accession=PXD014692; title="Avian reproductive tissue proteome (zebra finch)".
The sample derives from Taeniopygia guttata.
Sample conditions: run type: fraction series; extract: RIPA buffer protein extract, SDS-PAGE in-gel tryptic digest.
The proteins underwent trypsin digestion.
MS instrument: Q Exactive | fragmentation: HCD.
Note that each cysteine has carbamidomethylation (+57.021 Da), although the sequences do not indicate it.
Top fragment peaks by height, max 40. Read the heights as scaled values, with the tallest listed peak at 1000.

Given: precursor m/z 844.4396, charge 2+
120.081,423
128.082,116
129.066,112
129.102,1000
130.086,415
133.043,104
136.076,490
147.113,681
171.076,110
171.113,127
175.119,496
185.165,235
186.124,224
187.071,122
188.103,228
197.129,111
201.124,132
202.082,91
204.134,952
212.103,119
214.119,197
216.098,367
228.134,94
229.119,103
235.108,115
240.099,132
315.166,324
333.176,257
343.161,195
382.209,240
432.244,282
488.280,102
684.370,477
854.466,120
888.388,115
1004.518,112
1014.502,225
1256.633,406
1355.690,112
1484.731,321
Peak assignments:
129.102	y1-18
130.086	y1-17
133.043	Imm-C(cam)
147.113	y1
171.113	int VA
186.124	y2-18
187.071	int AD
201.124	int EV-28
204.134	y2
229.119	int EV
315.166	y3-18
333.176	y3
343.161	int VADG
382.209	b3-17
432.244	y4
684.370	b6
854.466	b8
1004.518	y9
1014.502	b9
1256.633	b11
1355.690	b12
1484.731	b13
Assignment: IREVADGLCLEVEGK (prob. 0.99)
Modified residues: only the fixed ones
Molecular formula: C71H122N20O25S
Mass error: +2.1 ppm
Cleavages seen: 7 of 14
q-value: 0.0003
Measured neutral mass: 1686.865 Da
Order taken from the database: I1-D6, G7-L8, L10-E11